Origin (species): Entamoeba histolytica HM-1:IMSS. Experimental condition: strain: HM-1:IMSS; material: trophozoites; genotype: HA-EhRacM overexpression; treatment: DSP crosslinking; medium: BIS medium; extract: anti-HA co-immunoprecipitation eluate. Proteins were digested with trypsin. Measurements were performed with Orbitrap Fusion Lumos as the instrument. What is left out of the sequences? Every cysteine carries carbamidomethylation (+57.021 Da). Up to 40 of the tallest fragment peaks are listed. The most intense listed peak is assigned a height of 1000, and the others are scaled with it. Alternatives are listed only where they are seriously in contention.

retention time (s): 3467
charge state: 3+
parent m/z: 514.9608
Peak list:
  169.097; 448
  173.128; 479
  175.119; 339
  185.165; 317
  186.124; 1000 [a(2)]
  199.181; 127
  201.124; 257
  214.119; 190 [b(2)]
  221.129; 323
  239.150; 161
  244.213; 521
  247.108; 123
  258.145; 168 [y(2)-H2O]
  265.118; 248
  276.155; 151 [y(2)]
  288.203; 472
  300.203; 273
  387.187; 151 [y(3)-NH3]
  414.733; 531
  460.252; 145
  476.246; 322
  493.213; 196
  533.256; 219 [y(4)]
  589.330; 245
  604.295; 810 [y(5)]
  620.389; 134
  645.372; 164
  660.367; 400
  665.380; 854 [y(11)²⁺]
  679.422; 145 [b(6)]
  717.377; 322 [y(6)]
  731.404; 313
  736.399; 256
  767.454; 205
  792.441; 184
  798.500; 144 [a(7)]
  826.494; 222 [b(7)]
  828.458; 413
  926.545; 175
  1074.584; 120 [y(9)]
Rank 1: NVVRPLFLAEQEK (confidence 99%)
Mods: none | Chemical formula: C70H115N19O20 | Theoretical neutral mass: 1541.8566 Da | Matched intensity: 37% | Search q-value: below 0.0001 | Observed mass: 1541.861 Da | Order not shown by the fragments: N1-V2, V3-R4, P5-L6, E10-Q11, E12-K13
Probable second peptide in the scan: SLPASIGDLR, charge 2, m/z 514.79; its peaks: y(1) 175.119, b(2) 201.124, y(2) 288.203, y(4) 460.252, y(6) 660.367, y(7) 731.404, y(8) 828.458